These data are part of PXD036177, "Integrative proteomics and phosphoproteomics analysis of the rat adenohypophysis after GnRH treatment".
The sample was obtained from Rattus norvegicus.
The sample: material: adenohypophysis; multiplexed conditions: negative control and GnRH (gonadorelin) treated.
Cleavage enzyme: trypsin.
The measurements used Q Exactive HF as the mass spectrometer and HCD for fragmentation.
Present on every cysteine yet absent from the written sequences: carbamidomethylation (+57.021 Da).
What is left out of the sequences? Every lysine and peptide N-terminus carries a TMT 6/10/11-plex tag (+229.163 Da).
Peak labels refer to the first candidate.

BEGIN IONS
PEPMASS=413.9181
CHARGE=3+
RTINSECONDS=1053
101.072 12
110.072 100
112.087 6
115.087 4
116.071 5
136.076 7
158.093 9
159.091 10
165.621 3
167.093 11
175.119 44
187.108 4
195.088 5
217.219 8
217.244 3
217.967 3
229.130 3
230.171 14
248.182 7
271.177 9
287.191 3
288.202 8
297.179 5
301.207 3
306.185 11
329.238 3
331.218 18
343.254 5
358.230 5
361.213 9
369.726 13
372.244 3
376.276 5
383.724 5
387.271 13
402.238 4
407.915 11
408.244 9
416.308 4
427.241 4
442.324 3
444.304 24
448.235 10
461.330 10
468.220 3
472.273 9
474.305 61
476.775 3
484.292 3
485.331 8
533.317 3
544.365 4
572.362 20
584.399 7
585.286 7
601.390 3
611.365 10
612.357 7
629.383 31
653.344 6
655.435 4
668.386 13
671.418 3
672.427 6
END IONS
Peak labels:
y1 +R 175.119
y2 +I 288.202
y3 +V 387.271
y4 +S 474.305
y5 +H 611.365
y5++ 306.185
y6 +G 668.386
b1 +T 331.218
b2 +L 444.304
b3 +Q 572.362
b4 +G 629.383
b5++ +H 383.724
b6++ +S 427.241
b7++ +V 476.775
b8++ +I 533.317
y1-NH3 158.093
y2-NH3 271.177
y5-H2O++ 297.179
b4-NH3 612.357
a2 416.308
a3 544.365
a4 601.390
precursor-H2O+++ 407.915
precursor-NH3+++ 408.244
internal GH-CO 167.093
internal SV 187.108
internal GH 195.088
imm Q 101.072
imm H 110.072
imm R-NH3 112.087
intact tag 230.171
Assignment: TLQGHSVIR
Estimated confidence: 99%
PTMs: only the fixed ones | Chemical formula: C51[13C]4H95N16[15N]O15 | Theoretical neutral mass: 1238.7298 Da | Precursor mass error: +2.1 ppm | Intensity explained: 72% | Backbone bonds with an ion: 8 of 8 | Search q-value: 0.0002 | Source protein: GATA zinc finger domain containing 2B (Gatad2b, A0A0G2JZR6) | Location: 246-254 | Species: Rattus norvegicus | Observed mass: 1238.732 Da | Residues whose order the peaks leave open: none